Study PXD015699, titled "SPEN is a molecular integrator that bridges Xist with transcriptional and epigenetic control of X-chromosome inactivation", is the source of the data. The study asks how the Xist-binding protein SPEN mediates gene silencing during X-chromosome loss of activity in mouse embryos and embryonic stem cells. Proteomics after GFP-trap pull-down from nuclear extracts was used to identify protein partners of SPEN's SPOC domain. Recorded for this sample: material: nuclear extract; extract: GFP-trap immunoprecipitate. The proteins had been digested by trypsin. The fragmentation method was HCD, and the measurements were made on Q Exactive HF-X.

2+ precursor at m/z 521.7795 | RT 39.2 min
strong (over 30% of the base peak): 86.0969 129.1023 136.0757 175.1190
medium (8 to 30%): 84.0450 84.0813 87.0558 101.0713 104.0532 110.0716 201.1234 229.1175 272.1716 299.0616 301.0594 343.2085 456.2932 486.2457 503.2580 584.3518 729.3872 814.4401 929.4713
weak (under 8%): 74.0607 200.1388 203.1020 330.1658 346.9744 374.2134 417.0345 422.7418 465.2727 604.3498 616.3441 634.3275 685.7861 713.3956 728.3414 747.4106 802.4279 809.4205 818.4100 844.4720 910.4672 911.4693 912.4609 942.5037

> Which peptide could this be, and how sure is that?
LDTEQLAPR
Conf.: 0.99

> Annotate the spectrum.
ion	m/z
y1	175.1190
y2	272.1716
y3	343.2085
y4	456.2932
y5	584.3518
y6	713.3956
y7	814.4401
y8	929.4713
b2	229.1175
b3	330.1658
a2	201.1234
immonium T	74.0607
immonium E-H2O	84.0450
immonium L/I	86.0969
immonium Q	101.0713
Probable co-eluting peptide: YGGLKTPTQLEGAAR [z=3] - y4 374.2134, y5 503.2580, y6 616.3441, y9 942.5037